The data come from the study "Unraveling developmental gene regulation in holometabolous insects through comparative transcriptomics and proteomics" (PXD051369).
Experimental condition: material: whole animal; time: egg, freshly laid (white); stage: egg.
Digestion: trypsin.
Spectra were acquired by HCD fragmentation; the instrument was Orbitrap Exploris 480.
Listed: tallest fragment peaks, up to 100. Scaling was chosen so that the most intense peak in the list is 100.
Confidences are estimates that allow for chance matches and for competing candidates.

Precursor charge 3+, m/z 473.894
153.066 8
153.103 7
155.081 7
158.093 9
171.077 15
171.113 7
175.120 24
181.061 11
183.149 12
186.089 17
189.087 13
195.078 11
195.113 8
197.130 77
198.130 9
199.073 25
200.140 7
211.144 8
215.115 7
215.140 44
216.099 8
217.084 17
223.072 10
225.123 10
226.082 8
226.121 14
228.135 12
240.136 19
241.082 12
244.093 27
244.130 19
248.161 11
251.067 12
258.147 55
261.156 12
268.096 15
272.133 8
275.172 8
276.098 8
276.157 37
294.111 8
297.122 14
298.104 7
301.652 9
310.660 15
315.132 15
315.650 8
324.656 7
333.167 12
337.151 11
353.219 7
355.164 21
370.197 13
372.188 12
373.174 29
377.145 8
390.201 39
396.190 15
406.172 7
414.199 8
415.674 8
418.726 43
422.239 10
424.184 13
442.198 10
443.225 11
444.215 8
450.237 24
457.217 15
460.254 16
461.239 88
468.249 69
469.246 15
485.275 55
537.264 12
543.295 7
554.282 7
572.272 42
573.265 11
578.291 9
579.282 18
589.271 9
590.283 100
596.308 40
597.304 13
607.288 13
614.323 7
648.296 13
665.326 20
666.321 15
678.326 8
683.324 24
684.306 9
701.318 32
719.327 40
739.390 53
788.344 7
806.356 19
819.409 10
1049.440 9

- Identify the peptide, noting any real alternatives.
  1) EIKDQSEEANEK (99%)

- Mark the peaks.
  158.093: AN-CO internal | 186.089: AN internal | 189.087: SE-CO internal | 199.073: SE-H2O internal | 215.140: a2 | 216.099: QS internal | 217.084: SE internal | 225.123: b2-H2O | 244.093: DQ internal | 244.130: KD internal | 258.147: y2-H2O | 276.157: y2 | 297.122: EAN-H2O internal | 315.132: EAN internal | 353.219: b3-H2O | 372.188: y3-H2O | 373.174: y3-NH3 | 390.201: y3 | 443.225: y4-H2O | 444.215: y4-NH3 | 461.239: y4 | 468.249: b4-H2O | 485.275: IKDQ internal | 572.272: y5-H2O | 573.265: y5-NH3 | 589.271: y10++ | 590.283: y5 | 596.308: b5-H2O | 614.323: b5 | 701.318: y6-H2O | 719.327: y6 | 788.344: y7-H2O | 806.356: y7 | 1049.440: y9

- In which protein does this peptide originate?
  Heat shock protein hsp20.4 (Hsp20.4, Q9GSB6), residues 168 to 179; it is shared, with other genes numbering 1.